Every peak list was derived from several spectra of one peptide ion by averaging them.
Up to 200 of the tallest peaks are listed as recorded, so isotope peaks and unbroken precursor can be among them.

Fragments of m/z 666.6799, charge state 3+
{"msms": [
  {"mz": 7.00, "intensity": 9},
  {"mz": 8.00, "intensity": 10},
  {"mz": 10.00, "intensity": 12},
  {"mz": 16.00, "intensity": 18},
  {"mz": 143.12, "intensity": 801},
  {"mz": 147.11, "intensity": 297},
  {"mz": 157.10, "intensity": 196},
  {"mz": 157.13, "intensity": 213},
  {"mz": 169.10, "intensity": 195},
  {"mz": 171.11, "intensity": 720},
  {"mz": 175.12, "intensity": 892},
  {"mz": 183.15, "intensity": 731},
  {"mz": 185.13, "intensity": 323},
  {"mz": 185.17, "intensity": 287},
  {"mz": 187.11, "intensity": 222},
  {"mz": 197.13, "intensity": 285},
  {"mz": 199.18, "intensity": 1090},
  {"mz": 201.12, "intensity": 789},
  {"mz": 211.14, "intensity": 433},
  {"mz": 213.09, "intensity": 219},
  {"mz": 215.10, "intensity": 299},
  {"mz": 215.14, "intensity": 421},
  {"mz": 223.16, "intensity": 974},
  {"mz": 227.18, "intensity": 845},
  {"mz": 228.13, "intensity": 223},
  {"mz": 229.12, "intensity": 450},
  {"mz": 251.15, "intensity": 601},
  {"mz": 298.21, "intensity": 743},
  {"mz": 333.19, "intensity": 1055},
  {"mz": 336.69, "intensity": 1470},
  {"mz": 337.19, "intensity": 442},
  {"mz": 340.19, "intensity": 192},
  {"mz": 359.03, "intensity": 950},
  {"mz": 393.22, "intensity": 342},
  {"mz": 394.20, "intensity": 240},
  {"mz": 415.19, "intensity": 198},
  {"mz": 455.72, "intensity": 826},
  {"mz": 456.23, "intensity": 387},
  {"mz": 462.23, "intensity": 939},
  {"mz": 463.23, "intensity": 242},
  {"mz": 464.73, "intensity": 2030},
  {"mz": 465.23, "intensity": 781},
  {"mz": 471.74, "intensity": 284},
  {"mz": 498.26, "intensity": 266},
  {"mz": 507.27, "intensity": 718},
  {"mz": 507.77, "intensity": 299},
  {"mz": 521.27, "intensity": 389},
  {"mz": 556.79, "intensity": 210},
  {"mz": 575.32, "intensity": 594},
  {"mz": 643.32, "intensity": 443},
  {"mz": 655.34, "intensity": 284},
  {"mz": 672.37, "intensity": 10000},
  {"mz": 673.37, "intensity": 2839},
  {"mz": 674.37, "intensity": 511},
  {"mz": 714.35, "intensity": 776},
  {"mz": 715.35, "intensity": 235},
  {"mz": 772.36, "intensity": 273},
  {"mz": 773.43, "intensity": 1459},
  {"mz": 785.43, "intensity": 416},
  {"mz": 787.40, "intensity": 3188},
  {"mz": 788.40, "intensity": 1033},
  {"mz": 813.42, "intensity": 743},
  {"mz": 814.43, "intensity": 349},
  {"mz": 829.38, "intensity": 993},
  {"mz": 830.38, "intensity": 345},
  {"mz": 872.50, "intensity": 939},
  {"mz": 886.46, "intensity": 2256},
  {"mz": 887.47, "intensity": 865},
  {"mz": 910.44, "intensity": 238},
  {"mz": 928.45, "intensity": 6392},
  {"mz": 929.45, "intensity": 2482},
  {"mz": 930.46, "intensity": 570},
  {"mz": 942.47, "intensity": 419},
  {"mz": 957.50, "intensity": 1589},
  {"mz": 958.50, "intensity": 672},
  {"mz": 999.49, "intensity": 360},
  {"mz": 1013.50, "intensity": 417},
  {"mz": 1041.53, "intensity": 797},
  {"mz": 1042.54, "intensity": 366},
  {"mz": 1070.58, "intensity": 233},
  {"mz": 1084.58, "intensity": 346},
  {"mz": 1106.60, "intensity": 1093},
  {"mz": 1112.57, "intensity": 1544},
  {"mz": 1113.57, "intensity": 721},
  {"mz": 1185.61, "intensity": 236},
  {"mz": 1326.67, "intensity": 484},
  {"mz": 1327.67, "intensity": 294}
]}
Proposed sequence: VGTGRGDAVDIAVDPIEGTR - 99%
PTMs: none; Formula: C83H140N26O31; Monoisotopic mass: 1997.0178 Da; Backbone bonds with an ion: 13 of 19; Source protein: Fructose-1,6-bisphosphatase 1 class 2 (glpX, P0A9C9); Residues: 72-91
Explained peaks: 672.37 = y6, 928.45 = b10, 787.40 = y7, 673.37 = y6 13C, 929.45 = b10 13C, 886.46 = y8, 464.73 = b10(2+), 957.50 = y9, 1112.57 = b12, 336.69 = y6(2+), 333.19 = y3, 788.40 = y7 13C, 462.23 = y4, 175.12 = y1, 887.47 = y8 13C, 455.72 = b10-H2O(2+), 143.12 = int. AV-CO, 1041.53 = b11, 201.12 = int. DI-CO, 465.23 = b10(2+) 13C, 714.35 = b8, 813.42 = b9, 183.15 = int. PI-CO, 1113.57 = b12 13C, 171.11 = int. AV, 958.50 = y9 13C, 575.32 = y5, 930.46 = b10 13C2, 674.37 = y6 13C2, 1326.67 = b14, 229.12 = int. DI, 643.32 = b7, 337.19 = y6(2+) 13C, 211.14 = int. PI, 785.43 = a9, 521.27 = b11(2+), 456.23 = b10-H2O(2+) 13C, 1042.54 = b11 13C, 814.43 = b9 13C, 1084.58 = a12, 185.13 = int. IA, 215.10 = int. VD, 1327.67 = b14 13C, 655.34 = y6-NH3, 498.26 = int. PIEGT, 463.23 = y4 13C, 394.20 = y7(2+), 910.44 = b10-H2O, 1185.61 = y11, 715.35 = b8 13C, 1070.58 = y10, 187.11 = int. VD-CO, 213.09 = int. DP, 157.13 = int. IA-CO, 556.79 = b12(2+), 157.10 = b2, 340.19 = int. PIE

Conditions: Sample organism: Escherichia coli. Tandem mass spectra were obtained by HCD.